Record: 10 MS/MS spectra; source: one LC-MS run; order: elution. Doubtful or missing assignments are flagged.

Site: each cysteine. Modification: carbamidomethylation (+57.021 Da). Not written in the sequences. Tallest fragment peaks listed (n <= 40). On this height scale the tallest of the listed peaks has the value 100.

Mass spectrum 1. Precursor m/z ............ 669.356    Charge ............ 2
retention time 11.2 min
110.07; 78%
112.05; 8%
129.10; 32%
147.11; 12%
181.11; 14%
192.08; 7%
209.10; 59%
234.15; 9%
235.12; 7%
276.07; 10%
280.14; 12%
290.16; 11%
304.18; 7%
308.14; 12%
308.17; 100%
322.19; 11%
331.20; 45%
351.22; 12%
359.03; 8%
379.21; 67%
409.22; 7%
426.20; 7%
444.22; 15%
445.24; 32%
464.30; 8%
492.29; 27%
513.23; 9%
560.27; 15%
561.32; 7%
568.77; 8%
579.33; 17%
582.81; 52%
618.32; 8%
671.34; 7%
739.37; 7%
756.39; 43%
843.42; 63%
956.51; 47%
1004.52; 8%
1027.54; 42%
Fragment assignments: 110.07 = H immonium, 129.10 = y1-H2O, 147.11 = y1, 181.11 = internal AH-CO, 209.10 = internal AH, 234.15 = y2, 280.14 = internal AHA, 308.17 = b3, 322.19 = internal HAI, 331.20 = y3, 351.22 = a4, 379.21 = b4, 409.22 = internal HAIS, 426.20 = internal PVDN, 445.24 = y4, 464.30 = a5, 492.29 = b5, 560.27 = y5, 561.32 = b6-H2O, 579.33 = b6, 582.81 = y11++, 618.32 = y12++, 739.37 = y7-NH3, 756.39 = y7, 843.42 = y8, 956.51 = y9, 1004.52 = b10, 1027.54 = y10
Hits:
- VAHAISPVDNPSK with an M+3 precursor [0.90]
Share of listed intensity explained: 89%

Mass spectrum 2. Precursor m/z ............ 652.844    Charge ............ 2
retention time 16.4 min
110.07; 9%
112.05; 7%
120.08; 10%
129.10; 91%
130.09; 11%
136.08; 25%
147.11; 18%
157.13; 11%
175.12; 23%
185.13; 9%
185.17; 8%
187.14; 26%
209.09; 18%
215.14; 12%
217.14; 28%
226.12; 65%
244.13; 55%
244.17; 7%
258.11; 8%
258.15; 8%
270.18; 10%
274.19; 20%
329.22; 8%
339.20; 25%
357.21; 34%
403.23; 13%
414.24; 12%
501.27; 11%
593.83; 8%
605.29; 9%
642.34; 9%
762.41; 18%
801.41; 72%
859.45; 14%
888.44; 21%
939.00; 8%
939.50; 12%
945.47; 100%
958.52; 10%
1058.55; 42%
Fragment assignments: 175.12 = y1, 226.12 = b2-H2O, 244.13 = b2, 258.15 = internal IGS, 274.19 = y2, 329.22 = a3, 339.20 = b3-H2O, 357.21 = b3, 403.23 = y3, 414.24 = b4, 501.27 = b5, 593.83 = y11++, 605.29 = y5, 642.34 = parent-H2O++, 801.41 = y7, 888.44 = y8, 945.47 = y9, 1058.55 = y10
Hits:
- DKIGSPVSDEVR with an M+3 precursor [0.99]
Share of listed intensity explained: 59%

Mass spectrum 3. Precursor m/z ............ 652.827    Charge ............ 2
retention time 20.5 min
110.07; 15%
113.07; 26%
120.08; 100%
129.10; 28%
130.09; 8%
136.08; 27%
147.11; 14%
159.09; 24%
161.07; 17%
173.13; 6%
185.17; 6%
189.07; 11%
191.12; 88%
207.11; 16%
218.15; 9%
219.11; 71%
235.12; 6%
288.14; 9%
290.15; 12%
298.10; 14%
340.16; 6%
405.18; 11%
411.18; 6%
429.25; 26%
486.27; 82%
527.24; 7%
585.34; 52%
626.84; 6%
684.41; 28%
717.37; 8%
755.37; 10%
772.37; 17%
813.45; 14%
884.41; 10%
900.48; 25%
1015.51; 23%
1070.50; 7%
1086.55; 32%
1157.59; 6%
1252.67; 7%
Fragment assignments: 120.08 = F immonium, 129.10 = y1-H2O, 130.09 = y1-NH3, 147.11 = y1, 191.12 = a2, 218.15 = y2, 219.11 = b2, 290.15 = b3, 340.16 = internal GPNA, 405.18 = b4, 429.25 = y4, 486.27 = y5, 585.34 = y6, 684.41 = y7, 813.45 = y8, 900.48 = y9, 1015.51 = y10, 1086.55 = y11, 1157.59 = y12
Hits:
- FAADSEVVGPNAK [0.75]
- another sequence or form [0.25]

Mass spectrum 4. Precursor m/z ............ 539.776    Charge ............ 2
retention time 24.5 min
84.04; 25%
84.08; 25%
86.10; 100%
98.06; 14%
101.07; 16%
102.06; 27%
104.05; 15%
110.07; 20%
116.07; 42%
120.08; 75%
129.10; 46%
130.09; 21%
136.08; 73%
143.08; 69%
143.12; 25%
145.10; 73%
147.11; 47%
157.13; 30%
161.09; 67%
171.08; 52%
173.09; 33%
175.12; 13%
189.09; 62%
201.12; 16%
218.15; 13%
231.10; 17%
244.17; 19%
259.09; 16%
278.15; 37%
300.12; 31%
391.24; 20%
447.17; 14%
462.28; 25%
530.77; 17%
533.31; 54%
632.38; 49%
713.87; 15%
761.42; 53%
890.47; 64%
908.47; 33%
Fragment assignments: 84.04 = E-H2O immonium, 84.08 = K-NH3 immonium, 86.10 = L/I immonium, 102.06 = E immonium, 104.05 = M immonium, 129.10 = y1-H2O, 130.09 = y1-NH3, 143.08 = internal AA, 147.11 = y1, 161.09 = a2, 171.08 = b2-H2O, 189.09 = b2, 231.10 = internal TQ[+0.9840], 259.09 = internal Q[+0.9840]E, 278.15 = y2, 300.12 = b3-H2O, 391.24 = y3, 447.17 = b4, 462.28 = y4, 530.77 = parent-H2O++, 533.31 = y5, 632.38 = y6, 761.42 = y7, 890.47 = y8
Hits:
- STQ[+0.9840]EVAAIMK [0.99]
Share of listed intensity explained: 65%

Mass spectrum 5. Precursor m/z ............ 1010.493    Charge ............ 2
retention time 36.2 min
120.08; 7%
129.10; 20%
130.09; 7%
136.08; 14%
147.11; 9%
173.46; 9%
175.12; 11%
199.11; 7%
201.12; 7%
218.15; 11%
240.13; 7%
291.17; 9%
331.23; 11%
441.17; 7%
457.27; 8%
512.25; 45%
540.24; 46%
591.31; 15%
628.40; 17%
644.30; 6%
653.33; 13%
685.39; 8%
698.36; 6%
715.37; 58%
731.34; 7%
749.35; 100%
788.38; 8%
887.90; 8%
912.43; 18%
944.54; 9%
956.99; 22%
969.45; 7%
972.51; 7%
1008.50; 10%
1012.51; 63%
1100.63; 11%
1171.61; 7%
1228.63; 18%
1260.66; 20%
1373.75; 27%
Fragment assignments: 129.10 = a2, 130.09 = y1-NH3, 136.08 = Y immonium, 147.11 = y1, 291.17 = y3, 715.37 = y7, 972.51 = y10, 1171.61 = y12, 1228.63 = y13
Hits:
- VGDYNEIGAQSGIPNNVGSK with an M+1 precursor [0.90]
Share of listed intensity explained: 21%

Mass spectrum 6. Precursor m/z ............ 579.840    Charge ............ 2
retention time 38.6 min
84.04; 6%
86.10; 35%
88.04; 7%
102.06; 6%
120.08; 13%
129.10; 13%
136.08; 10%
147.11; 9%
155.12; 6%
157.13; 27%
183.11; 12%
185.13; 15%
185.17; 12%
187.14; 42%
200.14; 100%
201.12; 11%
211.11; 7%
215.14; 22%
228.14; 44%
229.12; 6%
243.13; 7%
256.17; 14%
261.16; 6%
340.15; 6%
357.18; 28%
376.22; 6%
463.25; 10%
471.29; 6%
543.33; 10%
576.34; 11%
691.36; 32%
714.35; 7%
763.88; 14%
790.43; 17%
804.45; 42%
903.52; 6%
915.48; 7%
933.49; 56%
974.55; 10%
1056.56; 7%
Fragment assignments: no ion series assigned
Hits: not identified

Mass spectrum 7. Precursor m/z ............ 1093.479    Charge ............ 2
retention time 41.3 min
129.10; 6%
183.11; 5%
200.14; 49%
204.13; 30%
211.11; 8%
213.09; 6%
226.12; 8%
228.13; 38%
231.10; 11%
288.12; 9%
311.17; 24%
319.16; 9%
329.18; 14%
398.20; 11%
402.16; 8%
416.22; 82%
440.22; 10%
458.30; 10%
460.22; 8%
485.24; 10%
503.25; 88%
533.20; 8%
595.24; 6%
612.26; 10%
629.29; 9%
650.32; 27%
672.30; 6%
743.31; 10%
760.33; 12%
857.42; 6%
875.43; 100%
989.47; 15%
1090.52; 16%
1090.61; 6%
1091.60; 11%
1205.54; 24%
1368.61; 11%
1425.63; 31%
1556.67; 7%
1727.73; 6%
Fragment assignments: 129.10 = y1-H2O, 200.14 = a2, 204.13 = y2, 211.11 = b2-NH3, 213.09 = internal PD, 226.12 = internal PQ, 228.13 = b2, 231.10 = internal TE, 288.12 = internal TEG, 311.17 = b3-H2O, 319.16 = y3, 329.18 = b3, 398.20 = y4-H2O, 402.16 = internal TEGN, 416.22 = y4, 440.22 = b4-H2O, 460.22 = internal PQFS, 485.24 = y5-H2O, 503.25 = y5, 612.26 = b6-NH3, 629.29 = b6, 650.32 = y6, 672.30 = internal PQFSPD, 743.31 = b7-NH3, 760.33 = b7, 857.42 = y8-H2O, 875.43 = y8, 989.47 = y9, 1090.52 = y10, 1205.54 = y11, 1368.61 = y12, 1425.63 = y13, 1556.67 = y14, 1727.73 = y16
Hits:
- NLTEGNMGYDTNPQFSPDGK with an M+1 precursor [0.99]
Share of listed intensity explained: 94%

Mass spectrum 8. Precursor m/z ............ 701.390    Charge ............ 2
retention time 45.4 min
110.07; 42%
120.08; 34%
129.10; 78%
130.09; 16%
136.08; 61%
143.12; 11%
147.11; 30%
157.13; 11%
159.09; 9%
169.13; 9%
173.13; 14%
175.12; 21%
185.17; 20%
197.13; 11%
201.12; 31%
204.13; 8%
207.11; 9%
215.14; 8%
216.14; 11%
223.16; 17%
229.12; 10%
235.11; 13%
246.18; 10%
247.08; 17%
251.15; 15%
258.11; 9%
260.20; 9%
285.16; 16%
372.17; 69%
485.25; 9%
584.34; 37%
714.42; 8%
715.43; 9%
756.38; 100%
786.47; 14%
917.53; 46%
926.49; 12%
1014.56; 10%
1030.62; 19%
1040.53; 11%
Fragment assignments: no ion series assigned
Hits: none found

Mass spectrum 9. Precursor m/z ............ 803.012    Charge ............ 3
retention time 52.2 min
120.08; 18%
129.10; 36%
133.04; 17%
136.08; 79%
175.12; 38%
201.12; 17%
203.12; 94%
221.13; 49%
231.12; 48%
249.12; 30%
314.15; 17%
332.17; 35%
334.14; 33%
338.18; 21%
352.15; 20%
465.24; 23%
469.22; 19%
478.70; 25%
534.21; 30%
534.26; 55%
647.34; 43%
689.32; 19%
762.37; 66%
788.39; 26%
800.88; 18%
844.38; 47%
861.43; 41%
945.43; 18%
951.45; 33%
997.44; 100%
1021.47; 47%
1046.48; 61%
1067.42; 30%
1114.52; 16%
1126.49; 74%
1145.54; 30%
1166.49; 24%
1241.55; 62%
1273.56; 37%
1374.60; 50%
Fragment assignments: 133.04 = C(cam) immonium, 136.08 = Y immonium, 175.12 = y1, 534.21 = b10++, 534.26 = y4, 647.34 = y5, 762.37 = y6, 861.43 = y7, 1021.47 = y8, 1067.42 = b10, 1166.49 = b11, 1241.55 = y10
Hits:
- SAN[+0.9840]GNHENNQVGYCVDLPMMR [0.55]
- SANGN[+0.9840]HENNQVGYCVDLPMMR [0.10]
- SANGNHENN[+0.9840]QVGYCVDLPMMR [0.10]
- SANGNHEN[+0.9840]NQVGYCVDLPMMR [0.10]
- another sequence or form [0.15]

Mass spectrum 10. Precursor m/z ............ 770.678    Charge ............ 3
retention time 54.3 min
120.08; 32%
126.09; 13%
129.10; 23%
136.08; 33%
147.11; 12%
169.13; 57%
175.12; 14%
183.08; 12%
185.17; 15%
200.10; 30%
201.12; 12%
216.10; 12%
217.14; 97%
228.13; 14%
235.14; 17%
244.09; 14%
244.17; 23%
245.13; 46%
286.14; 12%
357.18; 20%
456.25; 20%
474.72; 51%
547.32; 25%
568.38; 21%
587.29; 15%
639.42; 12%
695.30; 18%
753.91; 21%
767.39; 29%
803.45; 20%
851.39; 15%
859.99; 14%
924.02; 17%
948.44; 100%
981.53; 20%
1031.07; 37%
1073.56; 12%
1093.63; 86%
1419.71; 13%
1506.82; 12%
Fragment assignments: 120.08 = F immonium, 175.12 = y1, 183.08 = b2-NH3, 200.10 = b2, 474.72 = y8++, 695.30 = y5, 851.39 = y7, 948.44 = y8
Hits:
- AQFPAPVECETMPGVTCMQR with an M+1 precursor [0.90]
Share of listed intensity explained: 26%

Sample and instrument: Sample details: organism: mouse cecal microbiota; treatment: 100% U-13C glucose labelling; medium: deoxygenated M9 medium with 0.3 g/L sodium thioglycolate; setting: anaerobic incubation. Protease: trypsin. Acquisition details: instrument Orbitrap Fusion Lumos, fragmentation HCD.